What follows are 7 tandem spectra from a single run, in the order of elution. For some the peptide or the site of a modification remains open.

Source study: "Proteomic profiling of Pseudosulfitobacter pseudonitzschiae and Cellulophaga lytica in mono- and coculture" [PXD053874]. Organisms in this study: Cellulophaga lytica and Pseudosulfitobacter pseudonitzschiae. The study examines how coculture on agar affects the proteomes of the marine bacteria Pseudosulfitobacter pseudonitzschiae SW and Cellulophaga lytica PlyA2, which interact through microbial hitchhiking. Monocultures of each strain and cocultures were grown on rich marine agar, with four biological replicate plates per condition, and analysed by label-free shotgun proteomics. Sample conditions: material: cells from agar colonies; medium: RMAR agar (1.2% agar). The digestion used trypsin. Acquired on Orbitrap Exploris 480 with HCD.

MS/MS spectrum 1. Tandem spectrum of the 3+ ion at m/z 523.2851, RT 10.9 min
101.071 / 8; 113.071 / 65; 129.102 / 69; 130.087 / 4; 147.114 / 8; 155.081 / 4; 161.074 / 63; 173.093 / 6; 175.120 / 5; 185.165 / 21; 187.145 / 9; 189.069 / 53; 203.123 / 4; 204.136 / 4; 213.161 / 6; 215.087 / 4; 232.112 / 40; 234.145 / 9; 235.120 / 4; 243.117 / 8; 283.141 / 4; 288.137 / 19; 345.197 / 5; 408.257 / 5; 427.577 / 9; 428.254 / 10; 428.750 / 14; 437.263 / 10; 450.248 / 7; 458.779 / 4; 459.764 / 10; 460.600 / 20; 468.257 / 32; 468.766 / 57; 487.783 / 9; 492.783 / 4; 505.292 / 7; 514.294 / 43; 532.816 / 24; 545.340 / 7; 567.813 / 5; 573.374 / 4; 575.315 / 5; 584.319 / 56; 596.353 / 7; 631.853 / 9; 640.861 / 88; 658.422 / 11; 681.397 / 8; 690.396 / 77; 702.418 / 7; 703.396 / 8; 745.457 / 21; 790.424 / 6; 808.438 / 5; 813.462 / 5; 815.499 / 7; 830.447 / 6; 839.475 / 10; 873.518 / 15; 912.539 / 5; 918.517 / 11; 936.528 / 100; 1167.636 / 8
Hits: {"GMVICKPGSVKPHSK": 0.90}
Source protein: Elongation factor Tu (tuf, F0RA37)
Peak annotations: 936.53 [y9] | 640.86 [y12++] | 690.40 [y13++] | 129.10 [y1-H2O] | 161.07 [a2] | 468.77 [y9++] | 584.32 [y11++] | 189.07 [b2] | 232.11 [internal CK] | 468.26 [y4] | 532.82 [y10++] | 185.17 [internal VI-CO] | 460.60 [y13+++] | 288.14 [b3] | 918.52 [y9-H2O] | 459.76 [y9-H2O++] | 839.48 [y8] | 234.15 [y2] | 631.85 [y12-H2O++] | 427.58 [y12+++] | 1167.64 [y11] | 681.40 [y13-H2O++] | 147.11 [y1] | 596.35 [y5] | 450.25 [y4-H2O] | 213.16 [internal VI] | 575.32 [y11-H2O++] | 345.20 [internal ICK] | 155.08 [internal PG] | 235.12 [internal PH] | 130.09 [y1-NH3]

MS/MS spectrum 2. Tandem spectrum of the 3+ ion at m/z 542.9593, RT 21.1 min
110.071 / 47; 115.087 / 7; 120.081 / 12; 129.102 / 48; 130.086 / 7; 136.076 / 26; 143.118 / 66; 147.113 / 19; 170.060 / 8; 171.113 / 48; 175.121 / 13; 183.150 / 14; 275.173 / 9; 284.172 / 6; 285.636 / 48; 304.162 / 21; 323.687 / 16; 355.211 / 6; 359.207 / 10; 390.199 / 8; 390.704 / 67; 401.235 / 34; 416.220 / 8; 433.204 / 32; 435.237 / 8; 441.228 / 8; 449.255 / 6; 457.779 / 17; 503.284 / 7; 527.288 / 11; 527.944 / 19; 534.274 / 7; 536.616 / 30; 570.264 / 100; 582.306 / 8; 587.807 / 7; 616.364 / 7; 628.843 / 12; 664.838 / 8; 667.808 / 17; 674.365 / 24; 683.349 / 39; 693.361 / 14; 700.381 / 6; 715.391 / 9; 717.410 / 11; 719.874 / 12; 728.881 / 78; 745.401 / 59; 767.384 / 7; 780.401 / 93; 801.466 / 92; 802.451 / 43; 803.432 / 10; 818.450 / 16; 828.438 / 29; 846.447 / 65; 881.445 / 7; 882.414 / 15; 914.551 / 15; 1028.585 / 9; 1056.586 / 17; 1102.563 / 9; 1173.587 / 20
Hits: {"AAIRDFATPLHEER at M+1": 0.90}
Mods: none
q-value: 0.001
Source protein: Cytochrome c oxidase subunit III (Celly_1884, F0RCL0)
Peak annotations: 570.26 [y4] | 780.40 [y6] | 390.70 [y6++] | 846.45 [b8] | 745.40 [b7] | 285.64 [y4++] | 110.07 [immonium H] | 683.35 [y5] | 433.20 [y3] | 536.62 [p-H2O+++] | 828.44 [b8-H2O] | 674.37 [b6] | 304.16 [y2] | 1056.59 [b10] | 818.45 [a8] | 175.12 [y1] | 120.08 [immonium F] | 717.41 [a7] | 1028.59 [a10] | 441.23 [y7++] | 881.45 [y7] | 115.09 [a2] | 449.26 [internal TPLH]

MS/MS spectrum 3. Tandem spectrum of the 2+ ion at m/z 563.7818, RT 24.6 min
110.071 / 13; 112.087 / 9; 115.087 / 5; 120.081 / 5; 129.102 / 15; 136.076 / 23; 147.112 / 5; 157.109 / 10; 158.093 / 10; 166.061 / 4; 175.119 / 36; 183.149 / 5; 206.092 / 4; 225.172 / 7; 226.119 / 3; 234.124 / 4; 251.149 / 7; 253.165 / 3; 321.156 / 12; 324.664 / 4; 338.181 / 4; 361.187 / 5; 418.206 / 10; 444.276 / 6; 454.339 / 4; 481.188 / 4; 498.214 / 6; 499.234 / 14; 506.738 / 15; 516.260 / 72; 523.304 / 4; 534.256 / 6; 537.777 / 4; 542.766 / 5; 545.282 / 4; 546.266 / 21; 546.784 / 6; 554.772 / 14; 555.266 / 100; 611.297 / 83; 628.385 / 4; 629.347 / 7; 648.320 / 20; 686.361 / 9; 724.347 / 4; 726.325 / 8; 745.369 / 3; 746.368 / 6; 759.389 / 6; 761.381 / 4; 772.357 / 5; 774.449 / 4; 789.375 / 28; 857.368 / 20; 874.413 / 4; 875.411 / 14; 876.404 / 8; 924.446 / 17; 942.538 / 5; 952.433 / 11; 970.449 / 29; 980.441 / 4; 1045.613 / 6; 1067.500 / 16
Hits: {"RLMDIGCYR": 0.80, "RLMDLGCYR": 0.05}
These differ only by I and L, which have the same mass.
Peak annotations (top candidate): 555.27 [p-NH3++] | 611.30 [y5] | 516.26 [b4] | 175.12 [y1] | 970.45 [y8] | 789.38 [b7] | 136.08 [immonium Y] | 857.37 [y7] | 924.45 [a8] | 499.23 [b4-NH3] | 554.77 [p-H2O++] | 321.16 [y2-NH3] | 952.43 [b8] | 158.09 [y1-NH3] | 157.11 [y1-H2O] | 686.36 [b6] | 112.09 [immonium R-NH3] | 726.33 [y6] | 629.35 [b5] | 498.21 [y4] | 772.36 [b7-NH3] | 761.38 [a7] | 481.19 [y4-NH3] | 338.18 [y2] | 253.17 [b2-NH3]

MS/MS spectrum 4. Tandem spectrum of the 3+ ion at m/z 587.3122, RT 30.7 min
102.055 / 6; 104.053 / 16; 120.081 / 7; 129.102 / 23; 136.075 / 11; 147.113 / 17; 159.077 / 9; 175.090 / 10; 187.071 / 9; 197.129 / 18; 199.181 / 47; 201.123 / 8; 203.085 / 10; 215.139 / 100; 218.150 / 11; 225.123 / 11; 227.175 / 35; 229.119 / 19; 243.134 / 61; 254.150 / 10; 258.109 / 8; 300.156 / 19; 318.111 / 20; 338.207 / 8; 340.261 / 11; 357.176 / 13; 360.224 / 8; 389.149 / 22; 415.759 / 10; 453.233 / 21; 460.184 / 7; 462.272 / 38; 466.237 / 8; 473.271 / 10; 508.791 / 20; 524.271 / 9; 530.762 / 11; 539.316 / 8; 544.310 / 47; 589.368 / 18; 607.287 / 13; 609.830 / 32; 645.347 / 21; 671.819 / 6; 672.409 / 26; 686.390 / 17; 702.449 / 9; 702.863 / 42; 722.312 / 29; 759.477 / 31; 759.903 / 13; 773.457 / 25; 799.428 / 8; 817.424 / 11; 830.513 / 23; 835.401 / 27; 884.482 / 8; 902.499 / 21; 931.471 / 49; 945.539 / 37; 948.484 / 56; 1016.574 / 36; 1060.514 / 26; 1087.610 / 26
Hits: {"ELIDAMAADAGITKAAAK": 0.99}
Mods: none
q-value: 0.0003
Source protein: Histone family protein DNA-binding protein (Celly_3180, F0REI2)
Specificity: one end was not made by the enzyme
Peak annotations: 215.14 [a2] | 243.13 [b2] | 199.18 [internal LI-CO] | 544.31 [y12++] | 702.86 [y15++] | 945.54 [y10] | 1016.57 [y11] | 227.18 [internal LI] | 609.83 [y13++] | 759.48 [y8] | 1087.61 [y12] | 830.51 [y9] | 129.10 [y1-H2O] | 389.15 [internal DAMA] | 645.35 [y14++] | 453.23 [b4-H2O] | 318.11 [internal DAM] | 508.79 [y11++] | 300.16 [internal IDA] | 229.12 [internal ID] | 589.37 [y6] | 147.11 [y1] | 104.05 [immonium M] | 357.18 [internal DAGI] | 218.15 [y2] | 225.12 [b2-H2O] | 203.09 [internal AM] | 473.27 [y10++] | 175.09 [internal AM-CO] | 415.76 [y9++] | 159.08 [internal DA-CO] | 187.07 [internal DA] | 702.45 [y7] | 524.27 [b5-H2O] | 258.11 [internal AAD] | 201.12 [y2-NH3] | 338.21 [b3-H2O] | 360.22 [y4] | 102.06 [a1]

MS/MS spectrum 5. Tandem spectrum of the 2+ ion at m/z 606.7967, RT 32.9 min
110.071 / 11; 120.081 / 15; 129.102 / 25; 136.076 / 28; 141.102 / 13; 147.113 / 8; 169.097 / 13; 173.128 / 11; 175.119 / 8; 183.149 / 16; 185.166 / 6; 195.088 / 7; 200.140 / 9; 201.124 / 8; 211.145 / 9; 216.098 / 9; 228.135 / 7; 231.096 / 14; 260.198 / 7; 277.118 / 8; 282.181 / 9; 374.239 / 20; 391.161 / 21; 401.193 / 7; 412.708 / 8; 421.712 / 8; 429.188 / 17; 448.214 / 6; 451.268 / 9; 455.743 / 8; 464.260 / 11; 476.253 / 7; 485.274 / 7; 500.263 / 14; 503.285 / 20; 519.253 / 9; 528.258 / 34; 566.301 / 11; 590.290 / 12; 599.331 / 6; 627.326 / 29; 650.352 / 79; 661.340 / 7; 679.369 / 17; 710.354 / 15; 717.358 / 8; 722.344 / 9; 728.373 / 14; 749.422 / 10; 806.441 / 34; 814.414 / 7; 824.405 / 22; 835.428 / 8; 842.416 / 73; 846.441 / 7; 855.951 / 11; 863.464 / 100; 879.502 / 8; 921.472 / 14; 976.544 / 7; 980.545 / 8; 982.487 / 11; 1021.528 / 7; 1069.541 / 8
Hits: {"TEFLEMVESK": 0.70}
Peak annotations: 129.10 [y1-H2O] | 120.08 [immonium F] | 231.10 [b2] | 982.49 [y8] | 722.34 [y6] | 147.11 [y1] | 835.43 [y7]

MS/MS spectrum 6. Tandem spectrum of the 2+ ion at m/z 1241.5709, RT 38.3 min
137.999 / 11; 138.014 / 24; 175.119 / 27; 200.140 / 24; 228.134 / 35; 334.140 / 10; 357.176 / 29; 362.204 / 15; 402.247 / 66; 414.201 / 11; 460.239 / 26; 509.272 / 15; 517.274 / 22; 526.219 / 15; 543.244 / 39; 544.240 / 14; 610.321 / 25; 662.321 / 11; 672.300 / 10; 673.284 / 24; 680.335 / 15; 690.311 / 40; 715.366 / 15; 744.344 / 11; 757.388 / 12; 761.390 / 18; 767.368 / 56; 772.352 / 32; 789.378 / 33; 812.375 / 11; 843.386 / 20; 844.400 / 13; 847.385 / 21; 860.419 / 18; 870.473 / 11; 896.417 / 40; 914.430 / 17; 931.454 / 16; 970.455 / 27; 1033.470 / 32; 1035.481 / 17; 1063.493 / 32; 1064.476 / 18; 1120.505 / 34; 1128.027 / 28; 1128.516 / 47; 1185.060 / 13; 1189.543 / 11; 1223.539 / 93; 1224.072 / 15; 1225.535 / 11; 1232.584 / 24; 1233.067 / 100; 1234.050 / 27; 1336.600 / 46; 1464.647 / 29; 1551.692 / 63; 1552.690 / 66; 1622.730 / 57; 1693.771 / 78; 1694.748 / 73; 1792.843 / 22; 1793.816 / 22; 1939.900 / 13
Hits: {"NLEGEFVAASQICSHESYDQVR": 0.90}
Source protein: Rieske (2Fe-2S) iron-sulfur domain protein (Celly_0393, F0RIA2)
Peak annotations: 1233.07 [p-NH3++] | 1693.77 [y15] | 402.25 [y3] | 1552.69 [y13 isotope] | 1551.69 [y13] | 1622.73 [y14] | 767.37 [y6] | 1336.60 [y11] | 896.42 [y7] | 690.31 [b6] | 543.24 [b5] | 228.13 [b2] | 1120.51 [y9] | 789.38 [b7] | 772.35 [b7-NH3] | 1063.49 [y19++] | 1033.47 [y8] | 1464.65 [y12] | 357.18 [b3] | 1128.03 [y20++] | 970.46 [y17++] | 175.12 [y1] | 1232.58 [p-H2O++] | 200.14 [a2] | 673.28 [b6-NH3] | 517.27 [y4] | 1792.84 [y16] | 847.39 [y15++] | 843.39 [b8-NH3] | 860.42 [b8] | 761.39 [a7] | 914.43 [b9-NH3] | 931.45 [b9] | 680.34 [y5] | 526.22 [b5-NH3] | 1939.90 [y17] | 414.20 [b4] | 662.32 [y5-H2O] | 334.14 [internal GEF] | 672.30 [b6-H2O]

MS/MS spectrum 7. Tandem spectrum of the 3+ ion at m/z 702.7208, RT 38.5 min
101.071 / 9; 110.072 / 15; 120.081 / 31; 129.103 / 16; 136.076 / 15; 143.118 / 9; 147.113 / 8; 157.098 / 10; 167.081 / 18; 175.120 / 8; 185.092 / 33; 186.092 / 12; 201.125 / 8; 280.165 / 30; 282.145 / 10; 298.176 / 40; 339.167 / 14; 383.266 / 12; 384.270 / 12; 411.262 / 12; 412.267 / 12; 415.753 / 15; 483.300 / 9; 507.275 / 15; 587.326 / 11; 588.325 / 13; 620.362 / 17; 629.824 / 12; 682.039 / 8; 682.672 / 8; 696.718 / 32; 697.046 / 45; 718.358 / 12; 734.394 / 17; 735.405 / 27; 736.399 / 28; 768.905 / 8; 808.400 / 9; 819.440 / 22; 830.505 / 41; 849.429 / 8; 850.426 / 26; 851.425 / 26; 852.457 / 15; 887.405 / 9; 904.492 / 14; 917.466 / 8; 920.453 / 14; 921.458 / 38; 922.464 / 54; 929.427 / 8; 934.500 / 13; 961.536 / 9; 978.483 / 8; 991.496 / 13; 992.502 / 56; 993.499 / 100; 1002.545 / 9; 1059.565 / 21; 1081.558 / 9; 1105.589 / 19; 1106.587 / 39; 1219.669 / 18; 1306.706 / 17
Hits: not identified